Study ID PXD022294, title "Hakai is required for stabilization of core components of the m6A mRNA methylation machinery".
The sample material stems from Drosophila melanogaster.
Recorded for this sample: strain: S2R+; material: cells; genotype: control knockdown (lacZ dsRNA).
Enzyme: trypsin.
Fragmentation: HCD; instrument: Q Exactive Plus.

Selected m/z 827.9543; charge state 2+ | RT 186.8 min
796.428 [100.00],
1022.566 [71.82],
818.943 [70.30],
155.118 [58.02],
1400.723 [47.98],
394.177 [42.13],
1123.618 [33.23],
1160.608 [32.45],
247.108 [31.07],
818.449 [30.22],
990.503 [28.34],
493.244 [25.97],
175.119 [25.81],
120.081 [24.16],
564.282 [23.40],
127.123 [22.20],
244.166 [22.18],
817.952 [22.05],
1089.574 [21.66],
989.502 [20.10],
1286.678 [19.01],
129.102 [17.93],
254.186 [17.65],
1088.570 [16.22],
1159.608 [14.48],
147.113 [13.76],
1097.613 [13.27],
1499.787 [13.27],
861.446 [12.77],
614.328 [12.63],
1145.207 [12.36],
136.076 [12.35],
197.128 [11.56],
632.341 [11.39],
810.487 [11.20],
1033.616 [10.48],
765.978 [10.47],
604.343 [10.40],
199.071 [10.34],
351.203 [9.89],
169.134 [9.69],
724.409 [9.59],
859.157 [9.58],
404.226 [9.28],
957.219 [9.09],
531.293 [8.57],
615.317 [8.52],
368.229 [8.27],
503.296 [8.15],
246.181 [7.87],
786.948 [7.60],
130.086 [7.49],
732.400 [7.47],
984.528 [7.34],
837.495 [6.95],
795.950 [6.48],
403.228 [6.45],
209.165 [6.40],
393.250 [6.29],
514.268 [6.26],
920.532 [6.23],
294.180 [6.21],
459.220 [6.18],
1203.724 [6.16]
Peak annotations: 818.94 [prec-H2O++], 175.12 [y1], 1097.61 [y9], 1033.62 [y9-CH4SO], 199.07 [b2-NH3], 724.41 [y6], 984.53 [y8], 837.50 [y7], 795.95 [prec-CH4SO++], 403.23 [y3], 920.53 [y8-CH4SO], 459.22 [b5], 1203.72 [y11-CH4SO]
Ranking:
  QSTAAVIM(ox)LAHLLDR: 90%
PTMs: oxidation on M8
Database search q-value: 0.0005
Measured neutral mass: 1653.894 Da